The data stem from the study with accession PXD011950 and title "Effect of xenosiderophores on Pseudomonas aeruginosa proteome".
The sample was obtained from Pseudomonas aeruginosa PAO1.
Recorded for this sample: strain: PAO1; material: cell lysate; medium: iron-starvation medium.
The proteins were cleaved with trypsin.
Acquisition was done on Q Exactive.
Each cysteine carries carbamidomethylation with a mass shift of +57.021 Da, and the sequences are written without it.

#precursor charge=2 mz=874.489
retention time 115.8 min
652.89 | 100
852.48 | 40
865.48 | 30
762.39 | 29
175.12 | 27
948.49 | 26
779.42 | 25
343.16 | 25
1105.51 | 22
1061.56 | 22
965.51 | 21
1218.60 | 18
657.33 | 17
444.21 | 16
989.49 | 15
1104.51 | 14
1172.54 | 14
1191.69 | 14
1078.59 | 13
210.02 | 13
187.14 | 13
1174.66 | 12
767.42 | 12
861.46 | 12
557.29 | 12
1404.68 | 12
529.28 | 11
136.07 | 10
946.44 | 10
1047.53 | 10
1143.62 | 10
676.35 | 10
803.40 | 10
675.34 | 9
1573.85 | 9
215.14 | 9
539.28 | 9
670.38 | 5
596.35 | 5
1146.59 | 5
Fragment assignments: immonium Y = 136.07 | y1 = 175.12 | a2 = 187.14 | b2 = 215.14 | LND internal = 343.16 | b4 = 444.21 | b5-H2O = 539.28 | b5 = 557.29 | y10^2 = 596.35 | y11^2 = 652.89 | b6 = 670.38 | y6-NH3 = 762.39 | y13^2 = 767.42 | y6 = 779.42 | b8-H2O = 852.48 | y7-NH3 = 861.46 | precursor-H2O^2 = 865.48 | y8-NH3 = 948.49 | y8 = 965.51 | y9-NH3 = 1061.56 | y9 = 1078.59 | y10-NH3 = 1174.66 | y10 = 1191.69 | b14 = 1573.85
Putative peptide: TLNDLLLSVPSTYRR (0.99)
Modified residues: none | Molecular formula: C77H130N22O24 | Calculated mass: 1746.9628 Da | Share of listed intensity explained: 71% | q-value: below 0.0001 | Protein: phosphoribosylglycinamide formyltransferase 1 (pvdF, Q9I184) | Protein positions: 98-112 | Protein's organism: Pseudomonas aeruginosa | Observed mass: 1746.963 Da | Order not fixed by the main ion series: T1-L2, N3-D4, S8-V9, P10-R14